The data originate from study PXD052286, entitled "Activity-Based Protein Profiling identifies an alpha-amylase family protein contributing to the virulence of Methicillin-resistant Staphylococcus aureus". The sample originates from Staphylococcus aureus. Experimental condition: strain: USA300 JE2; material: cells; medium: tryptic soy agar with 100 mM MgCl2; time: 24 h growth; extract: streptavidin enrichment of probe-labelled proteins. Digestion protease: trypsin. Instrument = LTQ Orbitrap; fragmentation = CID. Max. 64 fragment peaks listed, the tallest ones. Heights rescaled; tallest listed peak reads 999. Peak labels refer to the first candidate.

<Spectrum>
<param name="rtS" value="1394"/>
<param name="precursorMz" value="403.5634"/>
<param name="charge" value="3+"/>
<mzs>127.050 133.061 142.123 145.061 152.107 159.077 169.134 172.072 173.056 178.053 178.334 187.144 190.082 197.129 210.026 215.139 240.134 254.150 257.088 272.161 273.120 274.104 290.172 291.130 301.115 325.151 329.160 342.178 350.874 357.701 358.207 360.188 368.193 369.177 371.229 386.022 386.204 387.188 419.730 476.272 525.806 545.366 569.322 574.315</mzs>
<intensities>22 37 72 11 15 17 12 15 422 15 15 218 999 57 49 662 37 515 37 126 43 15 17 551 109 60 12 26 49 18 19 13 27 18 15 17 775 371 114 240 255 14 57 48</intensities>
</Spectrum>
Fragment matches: [(159.077, "b2"), (240.134, "b3-H2O"), (350.874, "y9+++"), (371.229, "b4"), (419.730, "y7++"), (476.272, "y8++"), (525.806, "y9++"), (569.322, "y10++")]
Putative IDs:
1) ASVLAQVDIHR - strong, 90%
Modified residues: none
Elemental formula: C52H89N17O16
Mass error: +0.9 ppm
Intensity explained: 13%
Cleavages seen: 4 of 10
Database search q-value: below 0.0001
Measured neutral mass: 1207.668 Da